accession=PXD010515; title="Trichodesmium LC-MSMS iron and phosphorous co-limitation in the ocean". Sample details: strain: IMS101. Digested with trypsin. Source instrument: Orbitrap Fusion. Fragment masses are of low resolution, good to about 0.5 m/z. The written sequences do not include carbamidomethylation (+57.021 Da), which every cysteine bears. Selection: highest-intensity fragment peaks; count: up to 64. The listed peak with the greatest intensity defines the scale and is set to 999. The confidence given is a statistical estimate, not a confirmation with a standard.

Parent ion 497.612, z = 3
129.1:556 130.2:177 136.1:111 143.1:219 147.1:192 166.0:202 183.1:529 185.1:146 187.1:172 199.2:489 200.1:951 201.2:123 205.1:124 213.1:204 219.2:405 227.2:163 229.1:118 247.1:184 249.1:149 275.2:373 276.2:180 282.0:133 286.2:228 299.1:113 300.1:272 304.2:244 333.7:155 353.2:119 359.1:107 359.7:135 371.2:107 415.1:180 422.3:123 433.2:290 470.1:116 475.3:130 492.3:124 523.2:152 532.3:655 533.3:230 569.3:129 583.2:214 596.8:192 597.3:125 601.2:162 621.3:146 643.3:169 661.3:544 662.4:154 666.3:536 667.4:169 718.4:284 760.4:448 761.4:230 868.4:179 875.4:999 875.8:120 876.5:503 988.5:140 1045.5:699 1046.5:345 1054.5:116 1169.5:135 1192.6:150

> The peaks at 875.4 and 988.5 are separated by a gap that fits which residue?
The two peaks differ by 113.1; this matches leucine or isoleucine (L/I), residue mass 113.1.

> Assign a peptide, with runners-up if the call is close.
AQVFGIDVEGSLKK 99%

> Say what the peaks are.
y8 (875.4) | b2 (200.1) | y10 (1045.5) | y5 (532.3) | y1-18 (129.1) | y6 (661.3) | y7 (760.4) | y2 (275.2) | y10 M+1 (1046.5) | y5 M+1 (533.3) | y7 M+1 (761.4) | y1 (147.1) | y11^2 (596.8) | y6-18 (643.3) | y6 M+1 (662.4) | y10^2 (523.2) | y11 (1192.6) | y9 (988.5) | y4 (475.3) | b3 (299.1)

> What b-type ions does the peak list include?
b2 and b3.